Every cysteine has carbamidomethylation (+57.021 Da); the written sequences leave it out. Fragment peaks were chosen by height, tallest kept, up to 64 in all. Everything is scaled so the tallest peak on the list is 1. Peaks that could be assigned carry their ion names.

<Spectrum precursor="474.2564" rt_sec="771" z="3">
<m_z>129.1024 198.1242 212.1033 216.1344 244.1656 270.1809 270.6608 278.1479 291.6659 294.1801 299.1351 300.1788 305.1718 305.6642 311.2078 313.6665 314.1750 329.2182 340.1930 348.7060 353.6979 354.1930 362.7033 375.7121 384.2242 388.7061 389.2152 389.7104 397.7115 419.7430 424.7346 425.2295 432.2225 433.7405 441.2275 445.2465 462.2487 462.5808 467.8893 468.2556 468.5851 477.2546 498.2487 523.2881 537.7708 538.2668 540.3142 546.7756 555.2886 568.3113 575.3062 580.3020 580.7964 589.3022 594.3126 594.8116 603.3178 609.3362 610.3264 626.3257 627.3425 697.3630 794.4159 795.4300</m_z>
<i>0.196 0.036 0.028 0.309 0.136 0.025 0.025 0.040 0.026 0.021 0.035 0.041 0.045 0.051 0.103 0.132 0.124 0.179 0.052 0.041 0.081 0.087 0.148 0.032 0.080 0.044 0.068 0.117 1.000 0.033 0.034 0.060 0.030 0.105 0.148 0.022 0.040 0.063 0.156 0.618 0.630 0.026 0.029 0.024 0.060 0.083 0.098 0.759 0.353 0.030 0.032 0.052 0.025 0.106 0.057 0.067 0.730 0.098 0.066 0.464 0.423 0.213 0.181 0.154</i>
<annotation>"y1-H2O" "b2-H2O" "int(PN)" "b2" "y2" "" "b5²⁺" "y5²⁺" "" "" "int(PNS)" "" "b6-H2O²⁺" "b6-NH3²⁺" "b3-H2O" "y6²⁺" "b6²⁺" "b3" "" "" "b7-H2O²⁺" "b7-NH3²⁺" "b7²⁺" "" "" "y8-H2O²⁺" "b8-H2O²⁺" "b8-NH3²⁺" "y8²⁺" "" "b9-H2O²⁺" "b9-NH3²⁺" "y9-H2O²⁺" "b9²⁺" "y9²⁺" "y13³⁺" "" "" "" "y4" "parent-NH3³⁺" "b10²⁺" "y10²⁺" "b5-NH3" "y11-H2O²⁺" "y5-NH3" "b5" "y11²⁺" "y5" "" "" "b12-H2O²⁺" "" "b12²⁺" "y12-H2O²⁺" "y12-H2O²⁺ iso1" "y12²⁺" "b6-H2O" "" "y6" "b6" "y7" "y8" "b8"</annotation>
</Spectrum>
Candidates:
1) SKLPNSPAASSHPK (99%)
Theoretical neutral mass: 1419.7470 Da
Bonds covered: 11 of 13
Precursor neutral mass: 1419.747 Da

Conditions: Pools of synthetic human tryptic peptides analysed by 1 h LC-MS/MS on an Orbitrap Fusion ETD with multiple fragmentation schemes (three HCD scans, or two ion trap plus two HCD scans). Conditions of this sample: run type: standard. For these spectra the fragmentation method was HCD. These are synthetic peptides, not a digest.